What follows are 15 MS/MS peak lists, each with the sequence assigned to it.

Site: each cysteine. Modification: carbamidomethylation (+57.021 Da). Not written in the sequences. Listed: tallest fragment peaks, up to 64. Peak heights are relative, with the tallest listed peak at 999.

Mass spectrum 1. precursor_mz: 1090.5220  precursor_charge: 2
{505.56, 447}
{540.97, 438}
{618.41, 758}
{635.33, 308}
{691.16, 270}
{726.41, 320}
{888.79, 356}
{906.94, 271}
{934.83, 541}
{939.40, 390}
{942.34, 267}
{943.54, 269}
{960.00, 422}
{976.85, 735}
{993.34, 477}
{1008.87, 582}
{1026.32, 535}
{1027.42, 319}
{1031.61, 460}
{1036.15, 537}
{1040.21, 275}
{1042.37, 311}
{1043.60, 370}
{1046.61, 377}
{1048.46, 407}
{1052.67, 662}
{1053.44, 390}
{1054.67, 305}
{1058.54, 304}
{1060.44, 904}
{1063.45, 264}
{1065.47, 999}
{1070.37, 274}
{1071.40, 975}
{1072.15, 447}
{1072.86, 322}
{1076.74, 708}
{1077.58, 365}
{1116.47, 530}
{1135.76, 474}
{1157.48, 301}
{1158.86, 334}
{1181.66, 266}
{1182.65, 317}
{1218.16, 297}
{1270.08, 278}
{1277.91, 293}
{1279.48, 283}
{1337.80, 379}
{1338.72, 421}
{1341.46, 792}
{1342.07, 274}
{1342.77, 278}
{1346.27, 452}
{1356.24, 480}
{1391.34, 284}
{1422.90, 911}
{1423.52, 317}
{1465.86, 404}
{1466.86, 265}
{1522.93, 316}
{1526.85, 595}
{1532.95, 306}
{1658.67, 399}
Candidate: LNEASEAQTTSSETLLQDSR
Reliability: probable
Annotation:
618.41 y5
1135.76 y10
505.56 y4
1048.46 y9
1465.86 y13
1337.80 y12
943.54 y8-18
1466.86 y13 M+1

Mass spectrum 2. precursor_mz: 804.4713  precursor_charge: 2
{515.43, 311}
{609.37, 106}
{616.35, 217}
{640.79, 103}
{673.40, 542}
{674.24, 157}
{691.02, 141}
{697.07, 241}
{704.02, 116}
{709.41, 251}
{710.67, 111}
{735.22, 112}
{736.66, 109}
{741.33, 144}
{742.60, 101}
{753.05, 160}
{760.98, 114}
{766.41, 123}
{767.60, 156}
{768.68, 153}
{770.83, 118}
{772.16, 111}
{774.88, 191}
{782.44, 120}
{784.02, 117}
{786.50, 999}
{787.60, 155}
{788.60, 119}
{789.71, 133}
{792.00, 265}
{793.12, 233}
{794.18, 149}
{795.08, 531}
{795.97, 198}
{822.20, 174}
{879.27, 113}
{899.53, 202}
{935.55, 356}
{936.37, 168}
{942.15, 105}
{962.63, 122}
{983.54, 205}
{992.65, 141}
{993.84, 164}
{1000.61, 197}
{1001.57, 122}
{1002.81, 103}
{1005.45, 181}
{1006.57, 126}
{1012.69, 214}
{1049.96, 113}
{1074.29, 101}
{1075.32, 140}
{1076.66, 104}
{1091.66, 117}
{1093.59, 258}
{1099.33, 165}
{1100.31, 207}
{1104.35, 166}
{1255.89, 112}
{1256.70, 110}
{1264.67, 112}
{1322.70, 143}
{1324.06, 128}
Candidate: GPVVDQIIIGTPGTIK
Reliability: probable
Annotation:
786.50 y8
673.40 y7
795.08 precursor-18^2
935.55 b9
515.43 y5
1093.59 b11
709.41 b7
616.35 y6
1012.69 y10
899.53 y9
936.37 b9 M+1
674.24 y7 M+1
787.60 y8 M+1
992.65 b10

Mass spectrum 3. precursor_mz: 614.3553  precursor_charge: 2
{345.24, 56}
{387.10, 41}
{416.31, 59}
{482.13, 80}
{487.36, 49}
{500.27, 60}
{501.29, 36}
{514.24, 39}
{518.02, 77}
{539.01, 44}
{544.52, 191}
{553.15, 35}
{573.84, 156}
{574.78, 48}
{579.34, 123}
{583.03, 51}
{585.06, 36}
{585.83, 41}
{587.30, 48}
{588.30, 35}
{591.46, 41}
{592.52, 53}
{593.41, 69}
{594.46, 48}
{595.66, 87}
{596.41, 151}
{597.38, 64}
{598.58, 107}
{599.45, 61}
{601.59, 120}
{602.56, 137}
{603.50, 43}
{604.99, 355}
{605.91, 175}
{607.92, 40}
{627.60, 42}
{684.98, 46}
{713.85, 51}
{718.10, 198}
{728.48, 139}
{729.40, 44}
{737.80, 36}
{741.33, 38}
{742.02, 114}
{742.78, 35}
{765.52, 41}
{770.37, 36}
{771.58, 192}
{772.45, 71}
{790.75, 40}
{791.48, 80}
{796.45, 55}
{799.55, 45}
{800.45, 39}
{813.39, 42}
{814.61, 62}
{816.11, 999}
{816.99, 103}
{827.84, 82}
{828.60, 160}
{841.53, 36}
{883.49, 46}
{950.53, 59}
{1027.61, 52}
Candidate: ISADILQAAVAR
Reliability: secure
Annotation:
604.99 precursor-18^2
728.48 y7
482.13 b5-18
500.27 b5
416.31 y4
345.24 y3
1027.61 y10
487.36 y5
883.49 b9
729.40 y7 M+1
387.10 b4
741.33 b7
841.53 y8

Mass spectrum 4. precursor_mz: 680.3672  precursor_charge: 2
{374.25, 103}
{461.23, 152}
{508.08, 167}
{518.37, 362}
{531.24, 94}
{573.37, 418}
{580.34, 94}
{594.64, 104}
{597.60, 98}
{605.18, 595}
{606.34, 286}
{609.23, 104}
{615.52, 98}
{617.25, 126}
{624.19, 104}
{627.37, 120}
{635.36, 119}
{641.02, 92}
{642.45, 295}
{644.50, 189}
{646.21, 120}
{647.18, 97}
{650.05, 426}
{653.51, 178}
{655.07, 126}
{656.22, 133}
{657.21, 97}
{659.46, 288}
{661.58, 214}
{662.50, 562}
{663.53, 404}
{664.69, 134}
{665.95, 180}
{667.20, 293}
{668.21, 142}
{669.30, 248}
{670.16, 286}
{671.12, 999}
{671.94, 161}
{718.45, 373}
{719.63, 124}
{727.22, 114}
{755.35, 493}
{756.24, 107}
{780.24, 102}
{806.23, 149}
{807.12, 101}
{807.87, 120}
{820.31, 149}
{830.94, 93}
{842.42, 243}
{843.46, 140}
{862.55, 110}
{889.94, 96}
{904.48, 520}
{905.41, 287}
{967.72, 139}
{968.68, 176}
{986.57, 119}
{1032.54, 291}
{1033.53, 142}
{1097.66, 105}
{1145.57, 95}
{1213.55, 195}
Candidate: DVIQWLSGSNLK
Reliability: secure
Annotation:
671.12 precursor-18^2
605.18 y6
904.48 y8
755.35 b6
573.37 y10^2
718.45 y7
518.37 y5
642.45 b5
1032.54 y9
905.41 y8 M+1
606.34 y6 M+1
842.42 b7
1213.55 b11
461.23 y4
1033.53 y9 M+1
843.46 b7 M+1
719.63 y7 M+1
986.57 b9
756.24 b6 M+1
624.19 b5-18
374.25 y3
1145.57 y10

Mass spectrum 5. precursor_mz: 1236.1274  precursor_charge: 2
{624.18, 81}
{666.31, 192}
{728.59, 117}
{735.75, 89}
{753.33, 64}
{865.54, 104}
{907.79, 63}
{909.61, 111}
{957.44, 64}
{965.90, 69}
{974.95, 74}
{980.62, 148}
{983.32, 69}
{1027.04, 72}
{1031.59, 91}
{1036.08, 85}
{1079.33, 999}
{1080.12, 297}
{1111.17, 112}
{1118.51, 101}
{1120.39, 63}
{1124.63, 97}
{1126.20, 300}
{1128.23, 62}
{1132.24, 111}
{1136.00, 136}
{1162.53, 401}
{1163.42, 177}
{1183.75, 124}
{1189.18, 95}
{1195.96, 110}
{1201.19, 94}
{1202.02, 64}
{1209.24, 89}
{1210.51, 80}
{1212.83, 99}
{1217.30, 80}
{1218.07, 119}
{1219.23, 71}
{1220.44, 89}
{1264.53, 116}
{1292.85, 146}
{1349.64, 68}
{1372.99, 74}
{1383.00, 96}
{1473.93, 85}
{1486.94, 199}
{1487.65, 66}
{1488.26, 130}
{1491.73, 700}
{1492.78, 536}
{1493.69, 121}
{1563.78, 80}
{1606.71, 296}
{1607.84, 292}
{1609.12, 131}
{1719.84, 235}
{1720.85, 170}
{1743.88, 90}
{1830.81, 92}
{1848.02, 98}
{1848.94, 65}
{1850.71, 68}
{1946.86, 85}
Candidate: SNIPIVQIDPSFEGMDGGPGSLIK
Reliability: probable
Annotation:
1079.33 y21^2
1491.73 y15
1492.78 y15 M+1
1606.71 y16
1607.84 y16 M+1
1719.84 y17
1720.85 y17 M+1
980.62 b9
1183.75 y23-18^2
728.59 y8
865.54 b8
1848.02 y18
1830.81 y18-17
1031.59 y11
1743.88 b16
1946.86 y19
1848.94 y18 M+1
957.44 y10-17

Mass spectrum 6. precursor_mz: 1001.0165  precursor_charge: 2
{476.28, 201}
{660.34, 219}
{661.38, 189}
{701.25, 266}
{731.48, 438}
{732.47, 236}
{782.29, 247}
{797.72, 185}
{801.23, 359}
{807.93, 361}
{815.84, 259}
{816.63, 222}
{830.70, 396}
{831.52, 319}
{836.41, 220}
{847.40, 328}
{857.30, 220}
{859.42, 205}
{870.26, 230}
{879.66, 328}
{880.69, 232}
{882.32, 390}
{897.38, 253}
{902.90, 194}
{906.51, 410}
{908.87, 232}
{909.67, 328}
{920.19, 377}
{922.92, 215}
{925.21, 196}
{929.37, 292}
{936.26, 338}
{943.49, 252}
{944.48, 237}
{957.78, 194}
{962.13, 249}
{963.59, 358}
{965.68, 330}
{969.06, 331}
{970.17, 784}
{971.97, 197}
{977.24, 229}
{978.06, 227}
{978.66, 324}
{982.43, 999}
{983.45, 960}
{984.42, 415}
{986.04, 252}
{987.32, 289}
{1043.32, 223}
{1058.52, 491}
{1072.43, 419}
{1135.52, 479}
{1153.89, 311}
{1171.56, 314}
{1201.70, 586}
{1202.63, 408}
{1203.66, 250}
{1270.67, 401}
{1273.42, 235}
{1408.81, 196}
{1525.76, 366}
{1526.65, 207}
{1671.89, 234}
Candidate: LLEESEVEEIVAAIEAEK
Reliability: secure
Annotation:
1201.70 y11
1058.52 b9
731.48 y7
1072.43 y10
1202.63 y11 M+1
1270.67 b11
830.70 y8
1525.76 b14
1171.56 b10
929.37 b8
701.25 b6
943.49 y9
782.29 b7-18
732.47 y7 M+1
660.34 y6
1526.65 b14 M+1
476.28 y4

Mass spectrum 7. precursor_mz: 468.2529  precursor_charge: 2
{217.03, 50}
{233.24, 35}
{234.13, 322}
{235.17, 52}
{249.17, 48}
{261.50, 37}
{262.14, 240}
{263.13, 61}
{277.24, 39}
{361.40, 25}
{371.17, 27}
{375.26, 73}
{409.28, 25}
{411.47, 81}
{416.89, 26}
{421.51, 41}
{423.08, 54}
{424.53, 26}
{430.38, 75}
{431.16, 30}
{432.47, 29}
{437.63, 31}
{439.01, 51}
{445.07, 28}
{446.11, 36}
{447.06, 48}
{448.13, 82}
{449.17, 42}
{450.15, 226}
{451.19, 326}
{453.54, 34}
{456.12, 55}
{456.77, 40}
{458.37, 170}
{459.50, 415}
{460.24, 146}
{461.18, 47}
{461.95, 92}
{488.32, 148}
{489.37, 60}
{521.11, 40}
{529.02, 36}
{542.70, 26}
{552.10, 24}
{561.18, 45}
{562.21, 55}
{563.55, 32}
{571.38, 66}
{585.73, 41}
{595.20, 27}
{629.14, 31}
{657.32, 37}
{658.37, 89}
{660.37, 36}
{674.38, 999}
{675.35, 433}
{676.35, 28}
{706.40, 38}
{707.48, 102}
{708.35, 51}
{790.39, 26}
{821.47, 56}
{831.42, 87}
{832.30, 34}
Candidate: NFWLIDK
Reliability: probable
Annotation:
674.38 y5
675.35 y5 M+1
459.50 precursor-18^2
234.13 a2
262.14 b2 or y2
488.32 y4
448.13 b3
411.47 y6^2
375.26 y3
489.37 y4 M+1
821.47 y6

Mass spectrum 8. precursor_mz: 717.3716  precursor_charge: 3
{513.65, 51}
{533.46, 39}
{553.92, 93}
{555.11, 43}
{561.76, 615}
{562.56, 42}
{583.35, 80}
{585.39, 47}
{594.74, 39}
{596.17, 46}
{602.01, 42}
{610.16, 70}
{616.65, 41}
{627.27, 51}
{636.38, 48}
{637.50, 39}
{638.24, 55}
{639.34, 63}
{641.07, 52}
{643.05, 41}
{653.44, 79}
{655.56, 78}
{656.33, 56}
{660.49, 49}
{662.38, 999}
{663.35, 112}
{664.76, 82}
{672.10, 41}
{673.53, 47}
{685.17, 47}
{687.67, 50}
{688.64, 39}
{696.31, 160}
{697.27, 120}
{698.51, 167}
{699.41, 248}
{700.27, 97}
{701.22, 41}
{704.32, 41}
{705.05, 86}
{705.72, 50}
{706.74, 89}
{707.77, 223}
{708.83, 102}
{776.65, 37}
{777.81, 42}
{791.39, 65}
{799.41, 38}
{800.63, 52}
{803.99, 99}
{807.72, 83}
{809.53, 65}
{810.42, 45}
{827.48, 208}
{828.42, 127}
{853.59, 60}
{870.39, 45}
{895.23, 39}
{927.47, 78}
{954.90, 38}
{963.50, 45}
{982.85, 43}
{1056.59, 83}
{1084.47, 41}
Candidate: SVEEVGLIPGLEDDFYVLR
Reliability: probable
Annotation:
662.38 y11^2
827.48 b8
696.31 b7-18
828.42 b8 M+1
803.99 y14^2
1056.59 y8
583.35 b6-18
927.47 y7

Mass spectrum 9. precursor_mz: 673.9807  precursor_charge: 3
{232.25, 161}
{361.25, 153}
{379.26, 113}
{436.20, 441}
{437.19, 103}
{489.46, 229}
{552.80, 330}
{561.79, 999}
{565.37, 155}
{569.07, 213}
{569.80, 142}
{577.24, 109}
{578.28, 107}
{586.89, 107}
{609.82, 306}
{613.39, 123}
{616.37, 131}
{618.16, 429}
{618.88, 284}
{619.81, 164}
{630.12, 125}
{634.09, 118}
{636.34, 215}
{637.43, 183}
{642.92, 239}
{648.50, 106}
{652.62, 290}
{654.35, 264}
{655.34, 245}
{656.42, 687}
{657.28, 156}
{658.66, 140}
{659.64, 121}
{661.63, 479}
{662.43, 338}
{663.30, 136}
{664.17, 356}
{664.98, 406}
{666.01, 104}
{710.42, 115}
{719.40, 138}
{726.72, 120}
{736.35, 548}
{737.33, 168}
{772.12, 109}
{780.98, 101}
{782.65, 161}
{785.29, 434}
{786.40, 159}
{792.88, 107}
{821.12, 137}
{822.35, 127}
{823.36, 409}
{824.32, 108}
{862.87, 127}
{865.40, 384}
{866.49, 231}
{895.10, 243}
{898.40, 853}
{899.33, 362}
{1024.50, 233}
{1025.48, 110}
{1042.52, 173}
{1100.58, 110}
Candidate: YDYTELLGSLEGNEGFGR
Reliability: secure
Annotation:
561.79 y11^2
898.40 b7
736.35 y7
436.20 y4
785.29 b6
618.16 y12^2
865.40 y8
899.33 b7 M+1
895.10 b16^2
642.92 b11^2
866.49 y8 M+1
1042.52 b9
737.33 y7 M+1
232.25 y2
786.40 b6 M+1
565.37 y5
379.26 y3
792.88 b14^2
437.19 y4 M+1

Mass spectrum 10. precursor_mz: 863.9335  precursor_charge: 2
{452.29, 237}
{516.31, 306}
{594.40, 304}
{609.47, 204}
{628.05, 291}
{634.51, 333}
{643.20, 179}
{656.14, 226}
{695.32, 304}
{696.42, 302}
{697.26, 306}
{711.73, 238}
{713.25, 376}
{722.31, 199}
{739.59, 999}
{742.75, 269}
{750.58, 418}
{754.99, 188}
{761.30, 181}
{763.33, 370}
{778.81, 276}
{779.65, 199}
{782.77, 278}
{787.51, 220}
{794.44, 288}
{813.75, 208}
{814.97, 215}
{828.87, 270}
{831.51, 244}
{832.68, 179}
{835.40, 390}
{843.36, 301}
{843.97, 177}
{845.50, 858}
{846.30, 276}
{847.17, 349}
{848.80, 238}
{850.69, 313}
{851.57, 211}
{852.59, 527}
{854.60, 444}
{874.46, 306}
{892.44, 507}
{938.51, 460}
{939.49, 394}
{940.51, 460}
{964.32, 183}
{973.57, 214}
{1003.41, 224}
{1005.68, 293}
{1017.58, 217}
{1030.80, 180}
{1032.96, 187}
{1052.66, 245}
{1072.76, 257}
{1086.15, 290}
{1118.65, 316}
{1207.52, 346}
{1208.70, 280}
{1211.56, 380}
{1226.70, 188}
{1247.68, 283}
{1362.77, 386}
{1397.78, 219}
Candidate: VAGHDELLEENPYLK
Reliability: secure
Annotation:
892.44 y7
854.60 precursor-18^2
750.58 y12^2
835.40 b8
1362.77 y11
763.33 y6
1207.52 b11
634.51 y5
1118.65 y9
1247.68 y10
1208.70 b11 M+1
778.81 y13^2
452.29 a5
722.31 b7

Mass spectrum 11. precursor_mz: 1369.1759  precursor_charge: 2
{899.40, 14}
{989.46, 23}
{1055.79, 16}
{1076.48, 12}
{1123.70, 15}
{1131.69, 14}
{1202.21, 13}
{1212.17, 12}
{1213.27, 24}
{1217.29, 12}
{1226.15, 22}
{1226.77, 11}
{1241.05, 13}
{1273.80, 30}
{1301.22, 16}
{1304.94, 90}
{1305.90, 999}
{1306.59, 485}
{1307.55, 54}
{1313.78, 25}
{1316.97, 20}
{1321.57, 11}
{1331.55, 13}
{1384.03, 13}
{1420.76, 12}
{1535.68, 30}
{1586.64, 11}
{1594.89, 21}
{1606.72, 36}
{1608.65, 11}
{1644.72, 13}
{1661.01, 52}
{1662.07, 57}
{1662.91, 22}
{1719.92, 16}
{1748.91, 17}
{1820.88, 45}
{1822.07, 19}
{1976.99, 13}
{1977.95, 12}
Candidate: SAQPYTLGVTLADFGNLSDDQLQQR
Reliability: probable
Annotation:
1820.88 y16
1606.72 y14
1535.68 y13
1273.80 y11
989.46 y8
1226.15 y22^2
1822.07 y16 M+1
1748.91 b17

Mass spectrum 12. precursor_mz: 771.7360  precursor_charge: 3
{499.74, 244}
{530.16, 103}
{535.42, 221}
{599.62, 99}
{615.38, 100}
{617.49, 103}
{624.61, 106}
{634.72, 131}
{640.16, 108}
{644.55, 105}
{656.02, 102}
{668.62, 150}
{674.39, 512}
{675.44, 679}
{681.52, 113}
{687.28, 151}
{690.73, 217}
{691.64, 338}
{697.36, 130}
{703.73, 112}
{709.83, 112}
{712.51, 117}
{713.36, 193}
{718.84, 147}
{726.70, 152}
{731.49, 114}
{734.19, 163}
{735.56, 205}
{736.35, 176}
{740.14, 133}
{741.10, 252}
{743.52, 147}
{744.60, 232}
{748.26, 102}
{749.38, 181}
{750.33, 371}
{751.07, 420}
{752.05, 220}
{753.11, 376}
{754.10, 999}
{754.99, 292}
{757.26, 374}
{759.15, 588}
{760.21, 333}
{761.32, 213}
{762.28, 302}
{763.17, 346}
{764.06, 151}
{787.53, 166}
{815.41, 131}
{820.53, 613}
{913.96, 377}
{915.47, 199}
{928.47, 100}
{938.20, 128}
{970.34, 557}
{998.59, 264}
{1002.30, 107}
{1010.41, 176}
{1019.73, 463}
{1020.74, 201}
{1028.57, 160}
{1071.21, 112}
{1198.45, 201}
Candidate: M(ox)EPTPIELAAESLQLGELVEK
Reliability: secure
Annotation:
820.53 b15^2
970.34 b18^2 or y18^2
674.39 y6
1019.73 b19^2
750.33 y14^2
998.59 b9
535.42 b10^2
1198.45 b11
915.47 y8
787.53 y7
1028.57 y9
617.49 y5

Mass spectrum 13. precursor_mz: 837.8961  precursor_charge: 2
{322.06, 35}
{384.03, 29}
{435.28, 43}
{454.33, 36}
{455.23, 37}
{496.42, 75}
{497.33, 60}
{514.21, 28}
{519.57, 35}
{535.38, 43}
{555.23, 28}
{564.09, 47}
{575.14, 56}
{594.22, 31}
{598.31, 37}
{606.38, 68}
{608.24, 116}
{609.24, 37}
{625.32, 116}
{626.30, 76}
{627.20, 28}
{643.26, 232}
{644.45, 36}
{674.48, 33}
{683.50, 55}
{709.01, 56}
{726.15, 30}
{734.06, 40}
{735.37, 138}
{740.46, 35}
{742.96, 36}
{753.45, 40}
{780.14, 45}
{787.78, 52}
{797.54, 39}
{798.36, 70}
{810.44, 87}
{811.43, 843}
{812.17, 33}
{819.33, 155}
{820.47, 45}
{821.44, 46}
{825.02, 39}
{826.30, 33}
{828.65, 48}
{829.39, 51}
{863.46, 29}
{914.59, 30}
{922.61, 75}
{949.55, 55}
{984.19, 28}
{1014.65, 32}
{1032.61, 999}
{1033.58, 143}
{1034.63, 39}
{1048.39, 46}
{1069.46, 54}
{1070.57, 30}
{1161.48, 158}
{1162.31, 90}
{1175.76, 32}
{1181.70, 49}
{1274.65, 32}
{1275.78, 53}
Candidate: ATGGNLEPTVEEDQSK
Reliability: probable
Annotation:
1032.61 y9
643.26 b7
1161.48 y10
1033.58 y9 M+1
735.37 y6
625.32 b7-18
1162.31 y10 M+1
922.61 b10-18
606.38 y5
1069.46 b11
644.45 b7 M+1
740.46 b8
1274.65 y11
1070.57 b11 M+1
384.03 b5-17
514.21 b6

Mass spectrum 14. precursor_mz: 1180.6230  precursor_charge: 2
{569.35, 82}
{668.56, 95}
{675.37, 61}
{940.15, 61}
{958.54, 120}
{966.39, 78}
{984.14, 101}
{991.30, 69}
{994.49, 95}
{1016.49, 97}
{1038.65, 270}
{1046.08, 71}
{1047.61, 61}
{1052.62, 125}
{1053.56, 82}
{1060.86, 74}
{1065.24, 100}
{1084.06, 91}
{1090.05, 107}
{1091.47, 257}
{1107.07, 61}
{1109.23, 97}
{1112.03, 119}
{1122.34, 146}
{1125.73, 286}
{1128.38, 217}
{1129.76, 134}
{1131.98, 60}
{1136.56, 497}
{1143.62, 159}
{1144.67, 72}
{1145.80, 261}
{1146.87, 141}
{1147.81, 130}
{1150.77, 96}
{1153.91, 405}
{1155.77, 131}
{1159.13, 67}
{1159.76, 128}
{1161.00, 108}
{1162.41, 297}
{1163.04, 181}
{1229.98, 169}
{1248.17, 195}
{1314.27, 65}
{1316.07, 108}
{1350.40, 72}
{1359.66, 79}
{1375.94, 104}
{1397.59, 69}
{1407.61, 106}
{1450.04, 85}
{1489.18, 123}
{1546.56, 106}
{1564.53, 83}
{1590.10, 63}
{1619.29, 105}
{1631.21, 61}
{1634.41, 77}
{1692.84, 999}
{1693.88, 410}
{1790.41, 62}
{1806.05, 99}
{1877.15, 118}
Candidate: VPTSVALPFGVFEEVLAEDVNK
Reliability: probable
Annotation:
1692.84 y15
1693.88 y15 M+1
1145.80 y10
1122.34 y21-18^2
1146.87 y10 M+1
1877.15 y17
1806.05 y16
1016.49 y9
668.56 b7
675.37 y6

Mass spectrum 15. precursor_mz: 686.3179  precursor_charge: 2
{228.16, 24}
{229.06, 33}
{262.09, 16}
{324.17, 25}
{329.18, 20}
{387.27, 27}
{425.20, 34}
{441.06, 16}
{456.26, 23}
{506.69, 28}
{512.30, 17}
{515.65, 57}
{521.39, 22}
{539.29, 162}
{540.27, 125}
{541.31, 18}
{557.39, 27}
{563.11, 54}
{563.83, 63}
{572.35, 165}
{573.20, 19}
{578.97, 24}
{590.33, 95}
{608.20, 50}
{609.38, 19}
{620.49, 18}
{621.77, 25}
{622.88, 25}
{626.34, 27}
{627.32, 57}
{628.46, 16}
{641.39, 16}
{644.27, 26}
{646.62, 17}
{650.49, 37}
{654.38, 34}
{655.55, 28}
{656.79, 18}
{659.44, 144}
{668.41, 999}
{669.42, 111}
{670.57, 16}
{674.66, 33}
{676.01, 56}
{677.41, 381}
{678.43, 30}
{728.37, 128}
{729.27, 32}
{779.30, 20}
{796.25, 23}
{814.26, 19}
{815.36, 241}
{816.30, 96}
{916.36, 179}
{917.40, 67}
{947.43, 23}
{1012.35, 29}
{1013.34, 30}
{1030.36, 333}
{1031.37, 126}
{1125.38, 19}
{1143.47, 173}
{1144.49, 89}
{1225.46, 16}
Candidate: EVINTSTSDYDK
Reliability: secure
Annotation:
677.41 precursor-18^2
1030.36 y9
815.36 y7
916.36 y8
1143.47 y10
572.35 y10^2
539.29 b5-18
728.37 y6 or b7-17
1031.37 y9 M+1
540.27 y4 or b5-17
816.30 y7 M+1
1144.49 y10 M+1
917.40 y8 M+1
515.65 y9^2
425.20 y3
229.06 b2
1013.34 y9-17
1012.35 y9-18
626.34 b6-18
557.39 b5
644.27 b6
324.17 b3-18
621.77 y11^2
456.26 b4
947.43 b9

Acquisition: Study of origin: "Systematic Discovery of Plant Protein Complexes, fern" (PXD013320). The sample under study is from Ceratopteris richardii. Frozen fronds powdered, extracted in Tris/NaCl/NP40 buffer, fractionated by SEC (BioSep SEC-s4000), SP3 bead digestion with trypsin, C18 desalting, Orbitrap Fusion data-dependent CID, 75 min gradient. Digestion: trypsin. Note that the instrument was Orbitrap Fusion. Fragment masses are of low resolution, good to about 0.5 m/z.